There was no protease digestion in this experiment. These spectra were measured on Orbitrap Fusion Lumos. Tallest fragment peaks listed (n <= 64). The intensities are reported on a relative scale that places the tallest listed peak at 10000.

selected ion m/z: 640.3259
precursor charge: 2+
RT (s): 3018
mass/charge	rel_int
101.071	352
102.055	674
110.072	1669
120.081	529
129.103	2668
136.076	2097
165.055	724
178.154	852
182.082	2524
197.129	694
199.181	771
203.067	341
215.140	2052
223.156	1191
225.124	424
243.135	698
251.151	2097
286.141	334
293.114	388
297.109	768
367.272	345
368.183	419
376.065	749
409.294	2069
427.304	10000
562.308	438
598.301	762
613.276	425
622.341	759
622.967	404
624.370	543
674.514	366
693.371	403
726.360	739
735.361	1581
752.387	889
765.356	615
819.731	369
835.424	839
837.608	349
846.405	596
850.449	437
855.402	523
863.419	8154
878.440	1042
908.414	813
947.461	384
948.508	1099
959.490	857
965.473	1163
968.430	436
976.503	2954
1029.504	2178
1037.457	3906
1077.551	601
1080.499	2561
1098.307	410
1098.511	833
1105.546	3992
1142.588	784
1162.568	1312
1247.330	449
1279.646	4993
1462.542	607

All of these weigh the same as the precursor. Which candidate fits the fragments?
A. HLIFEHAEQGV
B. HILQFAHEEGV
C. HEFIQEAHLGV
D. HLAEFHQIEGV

D fits best.

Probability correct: 0.99
Assigned peaks: 101.07 -> Imm-Q; 102.06 -> Imm-E; 110.07 -> Imm-H; 120.08 -> Imm-F; 223.16 -> a2+; 251.15 -> b2+; 286.14 -> y3-H2O+; 368.18 -> b6++; 598.30 -> b5+; 735.36 -> b6+; 835.42 -> a7+; 863.42 -> b7+; 948.51 -> a8+; 976.50 -> b8+; 1029.50 -> y9+; 1077.55 -> a9+; 1105.55 -> b9+; 1142.59 -> y10+; 1162.57 -> b10+; 1279.65 -> precursor+